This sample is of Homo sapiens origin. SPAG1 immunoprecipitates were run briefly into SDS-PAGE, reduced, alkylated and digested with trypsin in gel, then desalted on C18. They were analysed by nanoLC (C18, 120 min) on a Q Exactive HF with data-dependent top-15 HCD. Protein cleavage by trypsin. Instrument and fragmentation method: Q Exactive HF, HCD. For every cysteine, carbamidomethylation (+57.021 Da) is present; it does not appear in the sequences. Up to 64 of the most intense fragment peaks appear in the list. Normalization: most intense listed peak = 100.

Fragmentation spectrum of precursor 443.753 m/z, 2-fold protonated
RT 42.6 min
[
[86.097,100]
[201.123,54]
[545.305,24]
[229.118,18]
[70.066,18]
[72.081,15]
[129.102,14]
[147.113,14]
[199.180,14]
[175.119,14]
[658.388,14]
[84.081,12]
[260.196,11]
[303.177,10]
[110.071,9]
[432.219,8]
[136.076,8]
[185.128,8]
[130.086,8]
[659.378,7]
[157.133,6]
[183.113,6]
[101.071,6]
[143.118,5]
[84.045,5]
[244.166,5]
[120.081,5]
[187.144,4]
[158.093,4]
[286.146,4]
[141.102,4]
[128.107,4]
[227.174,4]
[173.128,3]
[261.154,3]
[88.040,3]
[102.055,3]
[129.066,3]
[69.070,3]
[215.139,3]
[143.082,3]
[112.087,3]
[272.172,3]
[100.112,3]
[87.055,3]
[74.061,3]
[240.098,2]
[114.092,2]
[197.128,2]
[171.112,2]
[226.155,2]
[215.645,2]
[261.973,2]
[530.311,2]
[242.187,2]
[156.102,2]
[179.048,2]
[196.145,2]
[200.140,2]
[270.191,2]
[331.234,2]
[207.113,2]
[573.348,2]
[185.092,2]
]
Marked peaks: 175.119 [y1] | 303.177 [y2] | 432.219 [y3] | 545.305 [y4] | 658.388 [y5] | 229.118 [b2] | 158.093 [y1-17] | 88.040 [a1] | 201.123 [a2] | 199.180 [internal LI-28] | 227.174 [internal LI] | 84.045 [Imm-E-18] | 86.097 [Imm-L/I] | 101.071 [Imm-Q] | 102.055 [Imm-E] | 112.087 [Imm-R-17]
Best hit: DLIIEQR, probability 80%
Measured neutral mass: 885.491 Da